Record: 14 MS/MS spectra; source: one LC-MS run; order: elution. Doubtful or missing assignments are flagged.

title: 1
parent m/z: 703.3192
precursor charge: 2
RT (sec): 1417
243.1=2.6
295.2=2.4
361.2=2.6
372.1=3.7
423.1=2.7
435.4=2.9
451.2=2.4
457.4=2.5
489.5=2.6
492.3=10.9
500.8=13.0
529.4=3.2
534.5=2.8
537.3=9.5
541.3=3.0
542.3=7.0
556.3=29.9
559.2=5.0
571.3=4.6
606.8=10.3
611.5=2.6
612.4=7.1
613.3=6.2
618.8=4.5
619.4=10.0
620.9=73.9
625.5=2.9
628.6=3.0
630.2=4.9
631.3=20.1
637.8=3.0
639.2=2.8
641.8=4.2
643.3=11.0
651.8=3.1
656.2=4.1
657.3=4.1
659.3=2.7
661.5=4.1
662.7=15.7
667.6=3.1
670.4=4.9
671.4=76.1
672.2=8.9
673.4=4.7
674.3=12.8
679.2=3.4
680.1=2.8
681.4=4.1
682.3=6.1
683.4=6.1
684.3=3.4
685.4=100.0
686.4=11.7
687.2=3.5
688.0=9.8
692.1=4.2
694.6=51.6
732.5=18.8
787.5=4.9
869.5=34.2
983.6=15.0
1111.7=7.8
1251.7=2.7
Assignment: [TMT6plex]-MEELHNQEM[Oxidation] - almost certain, 99%
Formula: C54[13C]4H93N14[15N]O21S2; Theoretical neutral mass: 1404.6216 Da; Share of listed intensity explained: 40%; From protein: Splicing factor, proline- and glutamine-rich (SFPQ, P23246); Cleavage: one end was not made by the enzyme
Fragment ions: y2 295.2; b1 361.2; y3 423.1; b6^2 492.3; y4 537.3; b7^2 556.3; b3 619.4; b8^2 620.9; y5 674.3; precursor-H2O^2 694.6; b4 732.5; y6 787.5; b5 869.5; b6 983.6; b7 1111.7

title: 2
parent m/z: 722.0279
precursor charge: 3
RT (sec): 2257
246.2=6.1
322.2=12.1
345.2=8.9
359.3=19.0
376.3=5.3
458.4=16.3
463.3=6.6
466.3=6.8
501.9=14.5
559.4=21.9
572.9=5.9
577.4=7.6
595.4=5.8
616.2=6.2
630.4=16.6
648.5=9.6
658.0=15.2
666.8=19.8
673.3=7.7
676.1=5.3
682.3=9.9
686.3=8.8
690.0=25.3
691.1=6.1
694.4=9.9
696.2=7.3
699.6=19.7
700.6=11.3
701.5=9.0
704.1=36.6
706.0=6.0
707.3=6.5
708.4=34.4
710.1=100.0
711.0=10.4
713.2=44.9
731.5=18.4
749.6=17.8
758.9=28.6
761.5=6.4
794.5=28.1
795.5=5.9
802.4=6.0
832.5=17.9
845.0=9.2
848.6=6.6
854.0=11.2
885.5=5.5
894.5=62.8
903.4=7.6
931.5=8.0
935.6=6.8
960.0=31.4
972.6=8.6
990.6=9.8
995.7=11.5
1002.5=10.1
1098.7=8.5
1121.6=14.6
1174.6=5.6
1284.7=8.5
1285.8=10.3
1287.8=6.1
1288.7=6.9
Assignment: [TMT6plex]-NNTNEEAGDGTTTATVLAR - almost certain, 99%
Formula: C84[13C]4H147N26[15N]O36; Theoretical neutral mass: 2163.0607 Da; Share of listed intensity explained: 48%; From protein: 60 kDa heat shock protein, mitochondrial (HSPD1, P10809); Cleavage: one end was not made by the enzyme
Fragment ions: y2 246.2; y3 359.3; y4 or b2 458.4; b6^2 466.3; b7^2 501.9; y5 559.4; y12-H2O^2 572.9; b10^2 616.2; y6 630.4; b11-H2O^2 658.0; b11^2 666.8; b12-H2O^2 708.4; y7 731.5; b13-H2O^2 758.9; b14-H2O^2 or y16-H2O^2 794.5; b5 802.4; y8 832.5; b15-H2O^2 or y17-H2O^2 845.0; y17^2 or b15^2 854.0; b16-H2O^2 894.5; b6 931.5; b17^2 960.0; y10-H2O 972.6; y10 990.6; b18^2 995.7; b7 1002.5; b9 1174.6

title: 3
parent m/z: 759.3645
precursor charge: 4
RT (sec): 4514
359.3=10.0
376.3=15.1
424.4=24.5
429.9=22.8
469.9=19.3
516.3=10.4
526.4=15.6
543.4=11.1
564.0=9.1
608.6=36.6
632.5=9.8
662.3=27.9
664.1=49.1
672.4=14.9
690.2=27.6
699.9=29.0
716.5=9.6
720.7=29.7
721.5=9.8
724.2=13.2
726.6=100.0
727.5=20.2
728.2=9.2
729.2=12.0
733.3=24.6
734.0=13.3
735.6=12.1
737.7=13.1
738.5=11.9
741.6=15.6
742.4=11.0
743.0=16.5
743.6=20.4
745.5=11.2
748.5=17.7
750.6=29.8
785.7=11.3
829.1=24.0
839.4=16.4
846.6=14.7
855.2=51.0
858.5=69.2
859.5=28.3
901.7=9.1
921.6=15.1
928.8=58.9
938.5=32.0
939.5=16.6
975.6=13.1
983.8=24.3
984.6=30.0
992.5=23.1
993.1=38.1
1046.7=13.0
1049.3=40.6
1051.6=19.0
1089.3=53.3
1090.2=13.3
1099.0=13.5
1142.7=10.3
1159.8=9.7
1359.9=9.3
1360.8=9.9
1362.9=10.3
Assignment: [TMT6plex]-N[Deamidated]GNYC[Carbamidomethyl]VLQM[Oxidation]DQSYK[TMT6plex]PDENEVR - highly likely, 85%; [TMT6plex]-NGN[Deamidated]YC[Carbamidomethyl]VLQM[Oxidation]DQSYK[TMT6plex]PDENEVR - less likely, 10%
The fragments leave the site open.
Formula: C122[13C]8H202N32[15N]2O45S2; Theoretical neutral mass: 3033.4214 Da; Share of listed intensity explained: 46%; From protein: Bifunctional purine biosynthesis protein ATIC (ATIC, P31939)
Fragment ions, assuming the first: y7^2 429.9; b3 516.3; y8^2 608.6; b4-NH3 or y14^3 662.3; b9^2 664.1; y15^3 699.9; y10^2 733.3; b11^2 785.7; b12^2 829.1; b5 839.4; y12^2 855.2; y7 858.5; y7 isotope 859.5; y13^2 928.8; b6 938.5; b6 isotope 939.5; y14^2 992.5; y15^2 1049.3; b7 1051.6; b14^2 1089.3; y9-H2O 1360.8

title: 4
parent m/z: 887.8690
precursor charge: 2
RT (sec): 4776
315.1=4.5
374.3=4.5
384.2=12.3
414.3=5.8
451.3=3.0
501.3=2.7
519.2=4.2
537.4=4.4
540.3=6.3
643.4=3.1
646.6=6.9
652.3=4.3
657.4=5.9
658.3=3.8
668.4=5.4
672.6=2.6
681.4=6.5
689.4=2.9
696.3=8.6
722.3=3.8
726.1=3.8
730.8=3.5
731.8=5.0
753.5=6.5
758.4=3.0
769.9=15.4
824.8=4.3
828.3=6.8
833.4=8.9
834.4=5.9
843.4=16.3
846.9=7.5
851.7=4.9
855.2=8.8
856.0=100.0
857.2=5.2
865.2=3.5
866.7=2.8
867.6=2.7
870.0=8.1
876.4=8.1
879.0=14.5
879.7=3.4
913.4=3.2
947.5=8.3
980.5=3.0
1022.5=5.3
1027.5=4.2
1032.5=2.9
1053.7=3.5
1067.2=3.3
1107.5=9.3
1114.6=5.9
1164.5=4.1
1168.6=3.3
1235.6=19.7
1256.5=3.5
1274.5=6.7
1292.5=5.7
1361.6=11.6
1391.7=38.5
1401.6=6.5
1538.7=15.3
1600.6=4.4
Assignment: [TMT6plex]-EC[Carbamidomethyl]PSDEC[Carbamidomethyl]GAGVFM[Oxidation]A - almost certain, 99%
Formula: C69[13C]4H112N17[15N]O27S3; Theoretical neutral mass: 1773.7211 Da; Share of listed intensity explained: 31%; From protein: Ubiquitin-ribosomal protein eS31 fusion protein (RPS27A, P62979); Cleavage: one end was not made by the enzyme
Fragment ions: y3 384.2; b2-H2O 501.3; b2 519.2; y5 540.3; y7 668.4; y8 828.3; precursor-H2O^2 879.0; b6 947.5; b7 1107.5; b8 1164.5; b9 1235.6; y12 1256.5; b10-H2O 1274.5; b10 1292.5; b11 1391.7; b12 1538.7

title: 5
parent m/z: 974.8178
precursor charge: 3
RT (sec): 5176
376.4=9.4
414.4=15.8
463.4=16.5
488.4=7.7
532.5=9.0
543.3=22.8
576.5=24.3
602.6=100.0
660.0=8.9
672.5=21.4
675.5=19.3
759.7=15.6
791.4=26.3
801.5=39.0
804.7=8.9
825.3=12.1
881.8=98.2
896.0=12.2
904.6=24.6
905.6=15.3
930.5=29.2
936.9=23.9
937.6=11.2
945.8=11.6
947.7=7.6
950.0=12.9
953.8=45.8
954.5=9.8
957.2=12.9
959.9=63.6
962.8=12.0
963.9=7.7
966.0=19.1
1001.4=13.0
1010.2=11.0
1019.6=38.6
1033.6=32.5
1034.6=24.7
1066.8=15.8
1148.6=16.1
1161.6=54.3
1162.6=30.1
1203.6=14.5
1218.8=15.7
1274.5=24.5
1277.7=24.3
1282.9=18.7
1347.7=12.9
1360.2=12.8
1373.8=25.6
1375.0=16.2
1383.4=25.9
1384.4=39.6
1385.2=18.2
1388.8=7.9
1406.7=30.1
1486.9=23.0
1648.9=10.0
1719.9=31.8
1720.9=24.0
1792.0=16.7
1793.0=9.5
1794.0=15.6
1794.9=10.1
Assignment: [TMT6plex]-EESSELEQPFAQDTSS[Formyl]VGPDRK[TMT6plex] - about even, 60%; [TMT6plex]-EESSELEQPFAQDTS[Formyl]SVGPDRK[TMT6plex] - less likely, 15%; [TMT6plex]-EESSELEQPFAQDT[Formyl]SSVGPDRK[TMT6plex] - less likely, 10%
The fragments leave the site open.
Fragment ions, assuming the first: y1 376.4; b2 488.4; y2 532.5; y9^2 602.6; y10^2 660.0; y12^2 759.7; b5 791.4; y5 801.5; y14^2 881.8; b6 904.6; b6 isotope 905.6; y15^2 or b15-H2O^2 945.8; y16^2 1010.2; b7 1033.6; b7 isotope 1034.6; y17^2 1066.8; b8 1161.6; b8 isotope 1162.6; y9 1203.6; b21^2 or y21-NH3^2 1274.5; y21^2 1282.9; b10-NH3 1388.8; b13 1719.9; b13 isotope 1720.9

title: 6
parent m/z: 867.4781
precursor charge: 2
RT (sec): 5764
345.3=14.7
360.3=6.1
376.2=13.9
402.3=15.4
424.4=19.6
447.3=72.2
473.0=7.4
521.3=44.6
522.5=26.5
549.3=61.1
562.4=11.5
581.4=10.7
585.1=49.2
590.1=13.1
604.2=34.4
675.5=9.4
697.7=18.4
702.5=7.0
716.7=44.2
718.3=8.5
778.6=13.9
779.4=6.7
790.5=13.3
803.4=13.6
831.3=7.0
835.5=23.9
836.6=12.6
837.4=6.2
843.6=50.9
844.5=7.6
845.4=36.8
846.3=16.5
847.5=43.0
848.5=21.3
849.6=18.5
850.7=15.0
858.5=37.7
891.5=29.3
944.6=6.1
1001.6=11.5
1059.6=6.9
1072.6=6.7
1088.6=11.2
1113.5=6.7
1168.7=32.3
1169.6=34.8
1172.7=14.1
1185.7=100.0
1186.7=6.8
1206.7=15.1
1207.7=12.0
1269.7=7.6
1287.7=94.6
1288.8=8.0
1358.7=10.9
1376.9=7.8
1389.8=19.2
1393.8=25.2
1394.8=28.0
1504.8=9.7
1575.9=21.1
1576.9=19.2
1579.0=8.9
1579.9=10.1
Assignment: [TMT6plex]-DGFPSGTPALN[Deamidated]AK[TMT6plex] - almost certain, 99%
Formula: C72[13C]8H126N16[15N]2O24; Theoretical neutral mass: 1732.9401 Da; Share of listed intensity explained: 51%; From protein: Serine/threonine-protein kinase PAK 2 (PAK2, Q13177)
Fragment ions: b1 345.3; y1 376.2; b2 402.3; y2 447.3; y7^2 473.0; a3 521.3; b3 549.3; y3 562.4; y4 675.5; b6 790.5; y6 843.6; y6 isotope 844.5; precursor-H2O^2 858.5; b7 891.5; y7 944.6; y8 1001.6; b9 1059.6; y9 1088.6; y10-NH3 1168.7; b10 1172.7; y10 1185.7; y10 isotope 1186.7; b11-H2O 1269.7; b11 1287.7; b11 isotope 1288.8; b12 1358.7; y12 1389.8

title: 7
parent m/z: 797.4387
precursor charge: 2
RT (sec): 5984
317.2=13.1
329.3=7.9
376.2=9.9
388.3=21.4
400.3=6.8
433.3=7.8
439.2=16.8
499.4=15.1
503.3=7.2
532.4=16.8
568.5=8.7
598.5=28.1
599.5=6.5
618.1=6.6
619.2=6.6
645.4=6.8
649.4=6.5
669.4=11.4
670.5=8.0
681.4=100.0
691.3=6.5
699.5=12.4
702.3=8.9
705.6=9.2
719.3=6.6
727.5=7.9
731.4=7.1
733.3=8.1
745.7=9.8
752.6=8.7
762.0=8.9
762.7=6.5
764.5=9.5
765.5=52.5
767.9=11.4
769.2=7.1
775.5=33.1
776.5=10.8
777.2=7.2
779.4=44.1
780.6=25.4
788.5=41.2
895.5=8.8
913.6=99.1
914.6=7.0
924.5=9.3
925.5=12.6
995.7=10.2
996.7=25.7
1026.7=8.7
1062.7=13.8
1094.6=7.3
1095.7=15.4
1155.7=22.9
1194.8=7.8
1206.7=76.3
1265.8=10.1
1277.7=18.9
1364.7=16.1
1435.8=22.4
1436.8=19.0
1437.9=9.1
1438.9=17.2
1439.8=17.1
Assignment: [TMT6plex]-SAPITVDIEYTR - almost certain, 99%
Formula: C68[13C]4H117N16[15N]O23; Theoretical neutral mass: 1592.8613 Da; Share of listed intensity explained: 50%; From protein: DNA-directed RNA polymerase III subunit RPC2 (POLR3B, Q9NW08); Cleavage: one end was not made by the enzyme
Fragment ions: b1 317.2; b2 388.3; y3 439.2; y4 568.5; b4 598.5; b4 isotope 599.5; y5 681.4; b5 699.5; y6-NH3 779.4; precursor-H2O^2 788.5; y7 895.5; b7 913.6; b7 isotope 914.6; y8 996.7; b8 1026.7; b9 1155.7; y10 1206.7; y11 1277.7

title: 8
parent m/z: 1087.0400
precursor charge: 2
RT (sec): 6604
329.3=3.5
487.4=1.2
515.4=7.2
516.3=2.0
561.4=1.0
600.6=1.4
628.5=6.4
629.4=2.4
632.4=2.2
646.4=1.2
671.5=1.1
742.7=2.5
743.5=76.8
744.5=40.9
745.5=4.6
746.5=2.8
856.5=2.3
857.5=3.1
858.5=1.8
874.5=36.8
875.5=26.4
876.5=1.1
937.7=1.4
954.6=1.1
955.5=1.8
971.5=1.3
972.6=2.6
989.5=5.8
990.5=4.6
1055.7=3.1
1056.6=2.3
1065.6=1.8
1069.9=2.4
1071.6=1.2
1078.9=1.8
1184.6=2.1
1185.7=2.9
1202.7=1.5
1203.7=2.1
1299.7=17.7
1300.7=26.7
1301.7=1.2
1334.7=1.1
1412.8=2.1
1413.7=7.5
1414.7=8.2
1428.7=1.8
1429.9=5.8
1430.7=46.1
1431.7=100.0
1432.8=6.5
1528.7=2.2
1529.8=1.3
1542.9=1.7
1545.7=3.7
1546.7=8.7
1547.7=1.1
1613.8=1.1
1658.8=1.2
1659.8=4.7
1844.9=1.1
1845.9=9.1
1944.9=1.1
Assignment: [TMT6plex]-VWLDPNETN[Deamidated]EIANANSR - almost certain, 99%
Formula: C90[13C]4H146N25[15N]O33; Theoretical neutral mass: 2172.0650 Da; Share of listed intensity explained: 63%; From protein: Large ribosomal subunit protein eL19 (RPL19, P84098)
Fragment ions: b1 329.3; a2 487.4; b2 515.4; b2 isotope 516.3; y5 561.4; b3 628.5; b3 isotope 629.4; y6 632.4; b4 743.5; b4 isotope 744.5; y7 745.5; y7 isotope 746.5; y8-H2O 856.5; y8-NH3 857.5; y8-NH3 isotope 858.5; y8 874.5; y8 isotope 875.5; b6 954.6; y9-H2O 971.5; y9-NH3 972.6; y9 989.5; y9 isotope 990.5; a7 1055.7; b7-H2O 1065.6; b8 1184.6; b9 1299.7; y13-H2O 1412.8; y13-NH3 1413.7; y13-NH3 isotope 1414.7; b10 1428.7; y13 1430.7; y14-NH3 1528.7; y14-NH3 isotope 1529.8; y14 1545.7

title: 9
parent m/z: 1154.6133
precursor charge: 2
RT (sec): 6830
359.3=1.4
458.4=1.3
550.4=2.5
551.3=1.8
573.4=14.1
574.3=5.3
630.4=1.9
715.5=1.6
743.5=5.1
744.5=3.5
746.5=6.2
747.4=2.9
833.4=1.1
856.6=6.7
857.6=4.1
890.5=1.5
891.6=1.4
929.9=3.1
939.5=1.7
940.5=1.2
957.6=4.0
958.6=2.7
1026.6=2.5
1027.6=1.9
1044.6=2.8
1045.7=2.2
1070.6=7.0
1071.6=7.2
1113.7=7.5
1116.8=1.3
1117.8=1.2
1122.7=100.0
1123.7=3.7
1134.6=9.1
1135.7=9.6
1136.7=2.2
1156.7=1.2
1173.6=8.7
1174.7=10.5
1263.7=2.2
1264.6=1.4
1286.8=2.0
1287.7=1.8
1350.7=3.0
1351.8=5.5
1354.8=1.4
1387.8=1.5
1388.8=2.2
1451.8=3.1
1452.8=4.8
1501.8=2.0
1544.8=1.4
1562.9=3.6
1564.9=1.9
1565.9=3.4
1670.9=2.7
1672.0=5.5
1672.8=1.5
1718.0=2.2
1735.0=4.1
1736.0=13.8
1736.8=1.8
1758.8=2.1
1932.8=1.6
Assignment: [TMT6plex]-EVDGLLTSEPM[Oxidation]GSPVSSK[TMT6plex] isolated at M+1 - almost certain, 99%
Formula: C93[13C]8H169N21[15N]2O35S; Theoretical neutral mass: 2306.2081 Da; Share of listed intensity explained: 30%; From protein: Ataxin-2-like protein (ATXN2L, Q8WWM7)
Fragment ions: b2 458.4; y3 550.4; b3 573.4; b3 isotope 574.3; b4 630.4; b5 743.5; y5 746.5; y5 isotope 747.4; b6 856.6; b6 isotope 857.6; b7 957.6; b7 isotope 958.6; b8-H2O 1026.6; b8-H2O isotope 1027.6; b8 1044.6; b8 isotope 1045.7; y9 1134.6; b9 1173.6; y10 1263.7; y10 isotope 1264.6; y11 1350.7; y12 1451.8; y15-NH3 1718.0; y15 1735.0

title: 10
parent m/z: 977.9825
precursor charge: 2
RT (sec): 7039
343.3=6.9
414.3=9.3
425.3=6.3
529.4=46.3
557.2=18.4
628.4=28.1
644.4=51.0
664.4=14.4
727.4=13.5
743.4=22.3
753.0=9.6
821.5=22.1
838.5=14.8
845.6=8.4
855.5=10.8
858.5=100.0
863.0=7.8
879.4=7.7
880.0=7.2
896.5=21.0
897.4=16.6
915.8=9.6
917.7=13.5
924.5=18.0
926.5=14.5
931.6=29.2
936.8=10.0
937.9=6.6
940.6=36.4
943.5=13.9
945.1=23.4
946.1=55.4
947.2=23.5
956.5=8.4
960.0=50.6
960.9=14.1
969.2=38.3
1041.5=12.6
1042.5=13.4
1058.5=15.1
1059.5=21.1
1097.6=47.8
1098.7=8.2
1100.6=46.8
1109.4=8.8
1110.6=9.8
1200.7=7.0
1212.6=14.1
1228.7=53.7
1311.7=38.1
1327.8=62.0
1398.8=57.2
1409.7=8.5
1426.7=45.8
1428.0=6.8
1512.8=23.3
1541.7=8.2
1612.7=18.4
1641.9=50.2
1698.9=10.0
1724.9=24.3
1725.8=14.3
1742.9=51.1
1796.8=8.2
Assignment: [TMT6plex]-LADDVDLEQVANETHG - almost certain, 99%
Formula: C79[13C]4H132N21[15N]O32; Theoretical neutral mass: 1953.9483 Da; Share of listed intensity explained: 67%; From protein: Transitional endoplasmic reticulum ATPase (VCP, P55072); Cleavage: one end was not made by the enzyme
Fragment ions: b1 343.3; b2 414.3; y4-H2O 425.3; b3 529.4; y5 557.2; y6 628.4; b4 644.4; y7 727.4; b5 743.4; y8-NH3 838.5; y8 855.5; b6 858.5; b15^2 940.6; a7 943.5; precursor-H2O^2 969.2; y10 1097.6; y10 isotope 1098.7; b8 1100.6; a9 1200.7; y11 1212.6; b9 1228.7; y12 1311.7; b10 1327.8; b11 1398.8; y13-NH3 1409.7; y13 1426.7; b12 1512.8; y14 1541.7; y15 1612.7; b13 1641.9; b14-H2O 1724.9; b14-H2O isotope 1725.8; b14 1742.9

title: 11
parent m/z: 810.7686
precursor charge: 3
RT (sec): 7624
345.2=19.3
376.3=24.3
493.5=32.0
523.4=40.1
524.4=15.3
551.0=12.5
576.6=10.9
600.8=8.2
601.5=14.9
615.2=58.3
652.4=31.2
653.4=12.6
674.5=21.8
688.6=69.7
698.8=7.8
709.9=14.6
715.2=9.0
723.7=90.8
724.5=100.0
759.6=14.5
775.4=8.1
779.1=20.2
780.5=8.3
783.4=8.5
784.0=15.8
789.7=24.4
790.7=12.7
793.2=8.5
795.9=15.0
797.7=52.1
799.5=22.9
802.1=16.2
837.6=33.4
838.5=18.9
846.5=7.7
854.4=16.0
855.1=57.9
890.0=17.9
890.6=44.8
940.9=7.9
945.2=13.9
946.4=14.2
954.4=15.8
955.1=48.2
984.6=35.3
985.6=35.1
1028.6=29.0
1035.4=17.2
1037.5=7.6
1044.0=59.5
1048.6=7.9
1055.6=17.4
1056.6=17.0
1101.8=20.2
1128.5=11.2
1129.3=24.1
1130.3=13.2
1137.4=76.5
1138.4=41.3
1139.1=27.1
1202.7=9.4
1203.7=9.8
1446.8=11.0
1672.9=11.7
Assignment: [TMT6plex]-DGK[TMT6plex]PENEFAFNAEFK[TMT6plex] - almost certain, 99%
Formula: C103[13C]12H171N22[15N]3O32; Theoretical neutral mass: 2429.2836 Da; Share of listed intensity explained: 46%; From protein: Inorganic pyrophosphatase (PPA1, Q15181); Cleavage: one end was not made by the enzyme
Fragment ions: b1 345.2; y1 376.3; b5^2 493.5; y2 523.4; y2 isotope 524.4; b7^2 615.2; y3 652.4; y3 isotope 653.4; b8^2 688.6; b9-H2O^2 or y10-NH3^2 715.2; y10^2 or b9^2 723.7; b3 759.6; y11-H2O^2 779.1; b10^2 797.7; y5 837.6; y5 isotope 838.5; b11^2 854.4; b12^2 890.0; b13^2 954.4; y6 984.6; y7-H2O 1037.5; y14^2 1044.0; y7 1055.6; y8 1202.7; b9 1446.8

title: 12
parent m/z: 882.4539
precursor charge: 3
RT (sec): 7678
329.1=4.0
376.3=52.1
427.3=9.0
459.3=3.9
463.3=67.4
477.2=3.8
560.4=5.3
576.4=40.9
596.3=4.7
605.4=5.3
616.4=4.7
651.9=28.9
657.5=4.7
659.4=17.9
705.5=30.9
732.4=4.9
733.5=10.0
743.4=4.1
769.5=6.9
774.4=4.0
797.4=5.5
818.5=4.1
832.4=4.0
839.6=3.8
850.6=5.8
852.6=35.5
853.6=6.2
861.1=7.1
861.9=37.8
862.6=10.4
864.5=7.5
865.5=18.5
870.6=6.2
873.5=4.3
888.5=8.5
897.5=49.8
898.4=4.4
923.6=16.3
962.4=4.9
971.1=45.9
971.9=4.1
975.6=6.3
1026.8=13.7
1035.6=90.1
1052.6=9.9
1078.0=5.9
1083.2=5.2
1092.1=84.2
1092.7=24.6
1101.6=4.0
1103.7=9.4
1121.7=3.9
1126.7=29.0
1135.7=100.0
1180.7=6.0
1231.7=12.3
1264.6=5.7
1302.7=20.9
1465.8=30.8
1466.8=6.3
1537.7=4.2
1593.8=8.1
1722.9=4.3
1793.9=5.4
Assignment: [TMT6plex]-QTTVS[Formyl]NSQQAYQEAFEISK[TMT6plex] - highly likely, 85%
Formula: C109[13C]8H183N27[15N]2O40; Theoretical neutral mass: 2644.3386 Da; Share of listed intensity explained: 84%; From protein: 14-3-3 protein beta/alpha (YWHAB, P31946)
Fragment ions: y1 376.3; b2 459.3; y2 463.3; b3 560.4; y3 576.4; b9^2 616.4; b10^2 651.9; b4 659.4; y4 705.5; b11^2 733.5; b5 774.4; b12^2 797.4; y5 852.6; y5 isotope 853.6; b13^2 861.9; b6 888.5; b14^2 897.5; y6 923.6; b15^2 971.1; b7 975.6; b16-H2O^2 1026.8; b16^2 1035.6; y7 1052.6; b17-H2O^2 1083.2; b17^2 1092.1; b8 1103.7; b18-H2O^2 1126.7; b18^2 1135.7; y8 1180.7; b9 1231.7; b10 1302.7; b11 1465.8; b11 isotope 1466.8; b12 1593.8; b13 1722.9; b14 1793.9

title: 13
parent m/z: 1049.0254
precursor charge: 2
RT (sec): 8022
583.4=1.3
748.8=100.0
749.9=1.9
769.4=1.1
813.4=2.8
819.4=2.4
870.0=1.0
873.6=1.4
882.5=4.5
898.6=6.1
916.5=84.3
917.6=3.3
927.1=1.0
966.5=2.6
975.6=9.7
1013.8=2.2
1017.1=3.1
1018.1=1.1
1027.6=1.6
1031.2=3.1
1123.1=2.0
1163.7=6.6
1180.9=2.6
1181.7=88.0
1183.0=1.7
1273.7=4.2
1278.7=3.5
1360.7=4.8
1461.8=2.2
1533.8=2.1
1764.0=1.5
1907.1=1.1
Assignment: IMYDLTSK[TMT6plex]PPGTTEWE - almost certain, 99%
Formula: C92[13C]4H146N19[15N]O30S; Theoretical neutral mass: 2096.0339 Da; Share of listed intensity explained: 64%; From protein: GMP synthase [glutamine-hydrolyzing] (GMPS, P49915)
Fragment ions: y7 819.4; b14^2 882.5; y8-H2O 898.6; y8 916.5; y8 isotope 917.6; b15-H2O^2 966.5; b15^2 975.6; b8-H2O 1163.7; b8 1181.7; y9 1273.7; b9 1278.7; y10 1360.7; y11 1461.8; b12 1533.8; b14 1764.0

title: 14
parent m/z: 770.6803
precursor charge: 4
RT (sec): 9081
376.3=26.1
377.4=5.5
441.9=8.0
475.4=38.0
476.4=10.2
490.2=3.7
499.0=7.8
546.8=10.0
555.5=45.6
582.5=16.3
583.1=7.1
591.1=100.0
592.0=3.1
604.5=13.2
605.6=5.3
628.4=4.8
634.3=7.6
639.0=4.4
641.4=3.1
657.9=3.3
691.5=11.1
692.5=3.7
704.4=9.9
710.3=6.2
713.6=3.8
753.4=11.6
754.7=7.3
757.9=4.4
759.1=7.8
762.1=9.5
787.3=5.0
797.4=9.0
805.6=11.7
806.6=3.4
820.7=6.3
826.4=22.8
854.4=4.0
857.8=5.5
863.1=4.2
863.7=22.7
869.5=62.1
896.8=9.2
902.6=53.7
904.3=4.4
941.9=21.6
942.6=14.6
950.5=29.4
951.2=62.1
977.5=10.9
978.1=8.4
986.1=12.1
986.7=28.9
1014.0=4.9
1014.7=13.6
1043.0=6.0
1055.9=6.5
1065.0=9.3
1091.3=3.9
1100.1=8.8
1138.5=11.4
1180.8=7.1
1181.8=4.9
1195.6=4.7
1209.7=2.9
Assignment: [TMT6plex]-KPADLQNLAPGTHPPFITFNSEVK[TMT6plex] - more likely than not, 65%; K[TMT6plex]PADLQNLAPGTHPPFITFNSEVK[TMT6plex] - less likely, 30%
The fragments leave the site open.
From protein: Chloride intracellular channel protein 4 (CLIC4, Q9Y696)
Fragment ions, assuming the first: y1 376.3; y1 isotope 377.4; b6^2 441.9; y2 475.4; y2 isotope 476.4; b7^2 499.0; b8^2 555.5; b9^2 591.1; y3 604.5; y3 isotope 605.6; b4 641.4; y4 691.5; y4 isotope 692.5; b13^2 787.3; b20^3 797.4; y5 805.6; y5 isotope 806.6; b21^3 or b14-H2O^2 826.4; b22^3 869.5; y15^2 950.5; y16^2 986.1; b18^2 1065.0; y18^2 1100.1; b19^2 1138.5; b9 1180.8; b9 isotope 1181.8

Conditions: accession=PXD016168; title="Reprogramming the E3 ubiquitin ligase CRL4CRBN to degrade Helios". The sample is from Homo sapiens. Experimental condition: run type: fraction series; strain: Jurkat; material: cells; health: T-cell acute lymphoblastic leukemia cell line; time: 4 hours; tmt channels: vehicle (DMSO) x3, ALV1 1 µM, ALV2 1 µM; fraction: 14. Cleavage enzyme: trypsin. MS2 spectra: CID, acquired on Orbitrap Fusion Lumos. MS2 resolution: low (0.5 m/z tolerance).